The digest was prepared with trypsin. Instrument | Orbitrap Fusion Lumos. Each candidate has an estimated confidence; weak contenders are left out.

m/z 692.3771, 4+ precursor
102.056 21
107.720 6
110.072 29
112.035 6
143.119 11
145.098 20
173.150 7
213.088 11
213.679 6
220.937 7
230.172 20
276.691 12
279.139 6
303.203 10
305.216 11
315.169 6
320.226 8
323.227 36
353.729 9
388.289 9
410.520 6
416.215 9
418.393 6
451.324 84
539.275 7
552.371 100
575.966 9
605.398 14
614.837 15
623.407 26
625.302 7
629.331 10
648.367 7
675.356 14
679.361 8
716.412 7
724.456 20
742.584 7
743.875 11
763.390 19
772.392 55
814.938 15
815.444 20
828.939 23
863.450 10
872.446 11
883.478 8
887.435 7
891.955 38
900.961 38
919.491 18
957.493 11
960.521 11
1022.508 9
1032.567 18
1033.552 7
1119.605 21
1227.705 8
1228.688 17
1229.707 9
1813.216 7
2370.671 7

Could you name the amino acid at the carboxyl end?
Lysine, i.e. K.

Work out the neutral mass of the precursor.
M = (m/z − 1.00728) × 4 = 2765.479 Da.

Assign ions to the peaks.
ion	m/z
y1 +K(tmtpro)	451.32
y2 +T	552.37
y2^2+	276.69
y3 +A	623.41
y4 +T	724.46
b7	919.49
b8 +L	1032.57
b9 +S	1119.61
b12^2+ +HET	743.88
b13^2+ +G	772.39
b14^2+ +L	828.94
b15^2+ +S	872.45
b16^2+ +G	900.96
b17^2+ +L	957.49
y3-H2O	605.40
y3-H2O^2+	303.20
y4-H2O^2+	353.73
y13-H2O^2+	815.44
b13-H2O^2+	763.39
b15-H2O^2+	863.45
b16-H2O^2+	891.96
int GLSG	315.17
imm(E)	102.06
imm(H)	110.07
intact tag	305.22

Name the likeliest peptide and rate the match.
(tmtpro)-TSSNPGALSHETGLSGLETATK(tmtpro)
Estimated probability: 0.99

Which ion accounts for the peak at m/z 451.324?
m/z 451.324 is labelled y1, which refers to the last residue (K), charge 1+.

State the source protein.
Oxidation resistance protein 1 (Oxr1, Q4KMM3), residues 394 to 415.